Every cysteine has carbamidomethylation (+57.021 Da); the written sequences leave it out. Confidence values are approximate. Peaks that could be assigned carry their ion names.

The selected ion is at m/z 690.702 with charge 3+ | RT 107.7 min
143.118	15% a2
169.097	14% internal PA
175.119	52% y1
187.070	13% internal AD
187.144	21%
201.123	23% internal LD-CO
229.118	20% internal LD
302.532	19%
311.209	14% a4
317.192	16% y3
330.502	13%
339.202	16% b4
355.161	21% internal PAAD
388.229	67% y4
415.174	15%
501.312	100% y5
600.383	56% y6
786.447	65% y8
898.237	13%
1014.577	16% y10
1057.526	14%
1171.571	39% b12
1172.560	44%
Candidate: IGPAPAADSYLDIDAVIAAAR
Conf.: very likely, 90%
Alternatives: n/a
Molecular formula: C92H148N24O30 | Monoisotopic mass: 2069.0793 Da | Share of listed intensity explained: 80% | Precursor neutral mass: 2069.084 Da

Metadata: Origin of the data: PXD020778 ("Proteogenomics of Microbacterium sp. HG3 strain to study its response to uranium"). Derived from Microbacterium sp. Recorded for this sample: strain: HG3. Proteins were cut into peptides with trypsin. MS/MS acquired on Q Exactive HF.